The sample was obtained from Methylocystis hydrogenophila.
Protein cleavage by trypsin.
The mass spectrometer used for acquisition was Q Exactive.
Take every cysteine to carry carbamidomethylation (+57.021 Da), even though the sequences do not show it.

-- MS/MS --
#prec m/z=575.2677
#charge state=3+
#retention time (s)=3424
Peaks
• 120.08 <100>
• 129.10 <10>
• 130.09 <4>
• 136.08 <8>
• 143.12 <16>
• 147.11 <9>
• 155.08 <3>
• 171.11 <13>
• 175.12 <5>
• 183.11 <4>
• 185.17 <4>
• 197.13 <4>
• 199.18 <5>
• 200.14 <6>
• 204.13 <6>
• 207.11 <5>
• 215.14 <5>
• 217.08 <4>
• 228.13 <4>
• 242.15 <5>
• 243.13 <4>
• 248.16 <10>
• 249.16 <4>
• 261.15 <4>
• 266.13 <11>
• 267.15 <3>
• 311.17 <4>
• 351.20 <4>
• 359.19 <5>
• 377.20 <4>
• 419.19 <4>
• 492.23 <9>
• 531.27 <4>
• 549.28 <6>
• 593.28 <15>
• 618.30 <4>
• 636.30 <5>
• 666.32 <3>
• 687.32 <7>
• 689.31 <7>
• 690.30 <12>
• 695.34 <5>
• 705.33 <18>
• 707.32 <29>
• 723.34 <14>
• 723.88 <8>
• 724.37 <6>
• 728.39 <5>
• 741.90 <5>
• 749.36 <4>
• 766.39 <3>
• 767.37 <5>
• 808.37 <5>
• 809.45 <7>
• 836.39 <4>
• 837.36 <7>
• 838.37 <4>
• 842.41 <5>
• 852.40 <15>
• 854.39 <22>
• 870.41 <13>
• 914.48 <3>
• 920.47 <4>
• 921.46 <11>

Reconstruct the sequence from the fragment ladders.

Since the precursor at m/z 575.2677 has charge 3+, its neutral mass is 1722.781 Da.

y series from the C-terminal end, starting value H2O + H+ (19.018):
y1 147.11: +128.09 = K
y2 248.16: +101.05 = T
y3 377.20: +129.04 = E
y4 492.23: +115.03 = D
y5 593.28: +101.05 = T
y6 707.32: +114.04 = N
y7 854.39: +147.07 = F
How far from the last y ion to MH+? 869.40 = an unresolved gap

b series from the N-terminal end, starting value H+ (1.007):
b? 266.13: +265.12 = a gap (could be H + Q, in either order)
b? 549.28: +283.15 = a gap (could be P + W, in either order)
b? 723.34: +174.06 = possibly S + S
b? 870.41: +147.07 = F

Combined: (265.12 Da)(283.15 Da)(174.06 Da)FFNTDETK. These steps give only the mass of each gap.

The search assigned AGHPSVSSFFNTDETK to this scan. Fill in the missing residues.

- AGH: calculated 265.117, observed 265.12
- PSV: calculated 283.153, observed 283.15
- SS: calculated 174.064, observed 174.06
Total: 1722.785 Da calculated, 1722.781 Da from the precursor.

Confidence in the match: high
Peak annotations: 147.11 = y1 | 248.16 = y2 | 377.20 = y3 | 492.23 = y4 | 593.28 = y5 | 707.32 = y6 | 854.39 = y7 | 266.13 = b3 | 549.28 = b6 | 723.34 = b8 | 870.41 = b9 | 129.10 = y1-H2O | 130.09 = y1-NH3 | 359.19 = y3-H2O | 689.31 = y6-H2O | 690.30 = y6-NH3 | 836.39 = y7-H2O | 837.36 = y7-NH3 | 419.19 = y7-NH3²⁺ | 531.27 = b6-H2O | 618.30 = b7-H2O | 705.33 = b8-H2O | 852.40 = b9-H2O | 217.08 = int(TD) | 120.08 = imm. F